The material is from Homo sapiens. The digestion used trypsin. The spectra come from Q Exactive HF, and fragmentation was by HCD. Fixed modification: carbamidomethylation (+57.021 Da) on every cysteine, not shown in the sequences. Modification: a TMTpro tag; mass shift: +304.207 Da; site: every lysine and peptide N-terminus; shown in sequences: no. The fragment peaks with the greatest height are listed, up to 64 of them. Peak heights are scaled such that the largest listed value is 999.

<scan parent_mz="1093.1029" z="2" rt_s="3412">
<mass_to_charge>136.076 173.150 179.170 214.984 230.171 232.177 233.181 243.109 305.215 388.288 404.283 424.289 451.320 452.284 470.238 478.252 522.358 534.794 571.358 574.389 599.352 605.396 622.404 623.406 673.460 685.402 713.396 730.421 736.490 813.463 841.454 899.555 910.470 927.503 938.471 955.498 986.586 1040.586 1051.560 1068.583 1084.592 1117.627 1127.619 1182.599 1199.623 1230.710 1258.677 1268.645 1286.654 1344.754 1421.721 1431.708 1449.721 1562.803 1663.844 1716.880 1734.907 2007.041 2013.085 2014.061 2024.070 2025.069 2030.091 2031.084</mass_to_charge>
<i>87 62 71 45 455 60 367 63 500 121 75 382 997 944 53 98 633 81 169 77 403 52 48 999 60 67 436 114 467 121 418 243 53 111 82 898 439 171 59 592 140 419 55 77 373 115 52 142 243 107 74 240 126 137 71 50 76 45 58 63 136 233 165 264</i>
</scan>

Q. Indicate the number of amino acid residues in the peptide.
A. Length: 13 residues.

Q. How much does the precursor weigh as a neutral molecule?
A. Mass (neutral) 2184.191 Da, computed as (m/z − 1.00728) × 2.

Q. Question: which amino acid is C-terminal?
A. Lysine [K].

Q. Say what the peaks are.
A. 136.076 -> imm(Y) | 243.109 -> internal NQ | 305.215 -> whole tag | 424.289 -> a1 | 451.320 -> y1 | 452.284 -> b1 | 470.238 -> internal NQNI | 522.358 -> y2 | 571.358 -> a2 | 599.352 -> b2 | 605.396 -> y3-H2O | 623.406 -> y3 | 685.402 -> a3 | 713.396 -> b3 | 736.490 -> y4 | 813.463 -> a4 | 841.454 -> b4 | 899.555 -> y5 | 927.503 -> a5 | 938.471 -> b5-NH3 | 955.498 -> b5 | 986.586 -> y6 | 1040.586 -> a6 | 1051.560 -> b6-NH3 | 1068.583 -> b6 | 1084.592 -> prec-NH3²⁺ | 1117.627 -> y7 | 1182.599 -> b7-NH3 | 1199.623 -> b7 | 1230.710 -> y8 | 1268.645 -> b8-H2O | 1286.654 -> b8 | 1344.754 -> y9 | 1421.721 -> a9 | 1431.708 -> b9-H2O | 1449.721 -> b9 | 1562.803 -> b10 | 1663.844 -> b11 | 1716.880 -> b12-H2O

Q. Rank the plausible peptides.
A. FFNQNIMSYITAK
Probability: 0.99

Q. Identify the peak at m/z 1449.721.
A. The signal at m/z 1449.721 corresponds to b9, namely the first 9 residues (FFNQNIMSY), charge 1+.

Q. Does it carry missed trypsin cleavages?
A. There are none.